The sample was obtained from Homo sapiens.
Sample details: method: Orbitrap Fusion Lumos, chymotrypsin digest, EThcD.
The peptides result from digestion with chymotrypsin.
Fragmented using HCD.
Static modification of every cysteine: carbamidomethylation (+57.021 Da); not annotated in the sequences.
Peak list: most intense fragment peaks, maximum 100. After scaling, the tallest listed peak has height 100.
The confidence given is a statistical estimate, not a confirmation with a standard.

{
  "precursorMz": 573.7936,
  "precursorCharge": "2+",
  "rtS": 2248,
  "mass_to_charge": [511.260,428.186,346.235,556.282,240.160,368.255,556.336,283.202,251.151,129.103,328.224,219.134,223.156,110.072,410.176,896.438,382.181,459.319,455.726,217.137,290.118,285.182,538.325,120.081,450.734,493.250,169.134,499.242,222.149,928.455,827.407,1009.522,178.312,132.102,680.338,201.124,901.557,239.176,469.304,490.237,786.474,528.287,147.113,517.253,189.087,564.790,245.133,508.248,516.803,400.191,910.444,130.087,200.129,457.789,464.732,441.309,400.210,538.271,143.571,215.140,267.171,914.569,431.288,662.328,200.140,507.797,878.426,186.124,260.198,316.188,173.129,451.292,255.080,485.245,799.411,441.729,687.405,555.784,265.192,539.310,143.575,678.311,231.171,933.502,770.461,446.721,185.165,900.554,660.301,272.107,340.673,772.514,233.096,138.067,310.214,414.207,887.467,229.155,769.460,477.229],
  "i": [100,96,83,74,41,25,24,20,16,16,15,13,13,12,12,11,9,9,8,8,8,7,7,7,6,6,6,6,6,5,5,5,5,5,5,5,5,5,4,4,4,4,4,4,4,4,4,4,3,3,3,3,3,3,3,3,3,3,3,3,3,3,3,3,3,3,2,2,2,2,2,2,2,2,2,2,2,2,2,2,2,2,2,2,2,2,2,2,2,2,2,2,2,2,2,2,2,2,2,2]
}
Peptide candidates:
* HLGKEDFTSL - 90%
Modified residues: none
Chemical formula: C51H79N13O17
Monoisotopic mass: 1145.5717 Da
Error: +0.8 ppm
Bonds covered: 6 of 9
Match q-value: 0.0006
Species: Homo sapiens
Specificity: one end was not made by the enzyme
Residues the ladder does not order: G3-D6
Peaks accounted for:
b2: 251.151
y2: 219.134
a2: 223.156
immonium H: 110.072
y8: 896.438
b8-H2O(2+): 455.726
immonium F: 120.081
b9-H2O(2+): 499.242
b8: 928.455
b7: 827.407
y9: 1009.522
y1: 132.102
b6: 680.338
y2-H2O: 201.124
precursor-H2O(2+): 564.790
b9(2+): 508.248
b8-H2O: 910.444
b8(2+): 464.732
b6-H2O: 662.328
y8-H2O: 878.426
a7: 799.411
b6(2+): 340.673
b7(2+): 414.207